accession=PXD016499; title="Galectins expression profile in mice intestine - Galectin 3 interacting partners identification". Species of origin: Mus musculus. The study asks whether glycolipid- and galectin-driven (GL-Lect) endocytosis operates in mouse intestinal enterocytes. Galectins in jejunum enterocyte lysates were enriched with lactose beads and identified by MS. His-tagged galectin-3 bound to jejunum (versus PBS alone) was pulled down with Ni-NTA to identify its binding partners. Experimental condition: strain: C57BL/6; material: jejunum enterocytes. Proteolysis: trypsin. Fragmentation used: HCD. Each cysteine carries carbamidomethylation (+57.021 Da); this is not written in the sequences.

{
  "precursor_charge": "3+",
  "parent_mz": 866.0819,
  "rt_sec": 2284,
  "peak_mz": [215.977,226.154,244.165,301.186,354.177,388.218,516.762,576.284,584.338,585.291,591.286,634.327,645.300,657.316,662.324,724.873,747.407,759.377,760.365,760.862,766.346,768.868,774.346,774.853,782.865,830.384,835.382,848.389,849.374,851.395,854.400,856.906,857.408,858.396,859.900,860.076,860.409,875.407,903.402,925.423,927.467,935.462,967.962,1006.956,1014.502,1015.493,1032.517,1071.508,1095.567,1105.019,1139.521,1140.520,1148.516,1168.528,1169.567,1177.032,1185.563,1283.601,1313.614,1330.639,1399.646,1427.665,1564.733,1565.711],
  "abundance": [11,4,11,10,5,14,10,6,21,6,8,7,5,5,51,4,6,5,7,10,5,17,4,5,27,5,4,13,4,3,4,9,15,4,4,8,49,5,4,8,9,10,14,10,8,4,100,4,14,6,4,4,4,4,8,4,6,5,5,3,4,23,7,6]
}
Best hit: REAAYAPPASGNQNHPGMYPVSGPK, 0.99
Mods: none; Elemental formula: C113H170N34O35S; Monoisotopic mass: 2595.2289 Da; Mass error: -1.9 ppm; Bonds covered: 17 of 24; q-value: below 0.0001; Protein: Lipoma-preferred partner homolog (Lpp, Q8BFW7); Location: 329-353; Protein's organism: Mus musculus; Order taken from the database: R1-Y5, P8-A9, P20-V21, P24-K25
Marked peaks: 226.154 y2-H2O, 244.165 y2, 301.186 y3, 388.218 y4, 516.762 y10++, 576.284 y11-H2O++, 584.338 y6, 585.291 y11++, 591.286 b5, 634.327 a6, 645.300 b6-NH3, 657.316 b13++, 662.324 b6, 747.407 y7, 759.377 b7, 774.346 b15-NH3++, 774.853 b15-NH3++ M+1, 782.865 b15++, 835.382 y16++, 851.395 b17-NH3++, 859.900 b17++, 860.076 precursor-H2O+++, 860.409 precursor-NH3+++, 925.423 b18++, 927.467 b9, 935.462 y9, 967.962 y19++, 1006.956 b19++, 1014.502 b10, 1015.493 y10-NH3, 1032.517 y10, 1071.508 b11, 1105.019 b21++, 1139.521 b22-H2O++, 1148.516 b22++, 1168.528 b12-NH3, 1169.567 y11, 1177.032 b23++, 1185.563 b12, 1313.614 b13, 1427.665 b14, 1564.733 b15, 1565.711 y15-NH3